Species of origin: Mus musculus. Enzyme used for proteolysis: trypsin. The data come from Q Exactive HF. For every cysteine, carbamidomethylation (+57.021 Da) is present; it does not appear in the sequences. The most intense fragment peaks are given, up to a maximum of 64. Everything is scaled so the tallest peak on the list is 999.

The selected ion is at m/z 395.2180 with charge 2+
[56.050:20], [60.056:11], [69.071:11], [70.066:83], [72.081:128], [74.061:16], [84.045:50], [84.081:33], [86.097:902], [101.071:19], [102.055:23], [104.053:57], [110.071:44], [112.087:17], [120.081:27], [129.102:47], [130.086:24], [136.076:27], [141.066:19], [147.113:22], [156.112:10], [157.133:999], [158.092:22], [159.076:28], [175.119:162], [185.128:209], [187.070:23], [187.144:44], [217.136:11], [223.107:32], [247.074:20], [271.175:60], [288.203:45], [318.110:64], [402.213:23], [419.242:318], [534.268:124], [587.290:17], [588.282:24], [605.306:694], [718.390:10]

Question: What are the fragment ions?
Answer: 175.12 = y1 +R; 288.20 = y2 +L; 419.24 = y3 +M; 534.27 = y4 +D; 605.31 = y5 +A; 718.39 = y6 +I; 185.13 = b2 +AI; 158.09 = y1-NH3; 271.18 = y2-NH3; 402.21 = y3-NH3; 587.29 = y5-H2O; 588.28 = y5-NH3; 157.13 = a2; 159.08 = internal AD-CO; 187.07 = internal AD; 247.07 = internal DM; 318.11 = internal ADM; 86.10 = immonium L/I; 104.05 = immonium M; 112.09 = immonium R-NH3

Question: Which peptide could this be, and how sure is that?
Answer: AIADMLR
Confidence: 0.99

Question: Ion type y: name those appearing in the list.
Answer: y1, y2, y3, y4, y5 and y6.

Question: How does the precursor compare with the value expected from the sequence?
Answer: The deviation from the calculated m/z of 395.2180 is 0.0 ppm.

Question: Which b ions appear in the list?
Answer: b2.

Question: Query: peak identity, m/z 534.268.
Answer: That peak, m/z 534.268, is y4: the last 4 residues (DMLR), charge 1+.